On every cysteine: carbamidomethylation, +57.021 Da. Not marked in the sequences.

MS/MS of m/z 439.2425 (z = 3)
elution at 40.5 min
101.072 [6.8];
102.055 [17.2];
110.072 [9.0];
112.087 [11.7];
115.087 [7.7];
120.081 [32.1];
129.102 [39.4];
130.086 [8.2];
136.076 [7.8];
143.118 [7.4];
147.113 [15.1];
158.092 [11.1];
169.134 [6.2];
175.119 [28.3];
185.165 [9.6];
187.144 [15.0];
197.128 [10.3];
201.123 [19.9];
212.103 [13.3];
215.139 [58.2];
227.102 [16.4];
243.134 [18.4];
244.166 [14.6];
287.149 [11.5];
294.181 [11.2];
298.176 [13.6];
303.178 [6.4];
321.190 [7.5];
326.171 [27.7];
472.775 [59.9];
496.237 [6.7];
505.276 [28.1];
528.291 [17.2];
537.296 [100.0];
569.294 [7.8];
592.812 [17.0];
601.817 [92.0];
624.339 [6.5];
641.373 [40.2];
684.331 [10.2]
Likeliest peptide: LEEFRPAGLAGR, confident
Modified residues: none
Elemental formula: C58H94N18O17
Precursor mass error: +0.9 ppm
Bonds covered: 6 of 11
Protein's organism: Myxococcus xanthus
Precursor neutral mass: 1314.706 Da
Order not shown by the fragments: F4-R5, P6-L9, A10-G11
Labelled peaks:
101.072 [6.8] unknown;
102.055 [17.2] E immonium;
110.072 [9.0] unknown;
112.087 [11.7] R-NH3 immonium;
115.087 [7.7] unknown;
120.081 [32.1] F immonium;
129.102 [39.4] unknown;
130.086 [8.2] unknown;
136.076 [7.8] unknown;
143.118 [7.4] unknown;
147.113 [15.1] unknown;
158.092 [11.1] y1-NH3;
169.134 [6.2] unknown;
175.119 [28.3] y1;
185.165 [9.6] unknown;
187.144 [15.0] unknown;
197.128 [10.3] unknown;
201.123 [19.9] unknown;
212.103 [13.3] unknown;
215.139 [58.2] a2;
227.102 [16.4] unknown;
243.134 [18.4] b2;
244.166 [14.6] unknown;
287.149 [11.5] unknown;
294.181 [11.2] unknown;
298.176 [13.6] unknown;
303.178 [6.4] y3;
321.190 [7.5] y7++;
326.171 [27.7] unknown;
472.775 [59.9] y9++;
496.237 [6.7] unknown;
505.276 [28.1] unknown;
528.291 [17.2] y10-H2O++;
537.296 [100.0] y10++;
569.294 [7.8] unknown;
592.812 [17.0] y11-H2O++;
601.817 [92.0] y11++;
624.339 [6.5] unknown;
641.373 [40.2] y7;
684.331 [10.2] unknown

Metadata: The sample comes from Myxococcus xanthus DK 1622. Experimental condition: strain: DK1622 derivative. Peptides were produced with trypsin as the protease. Run on Q Exactive.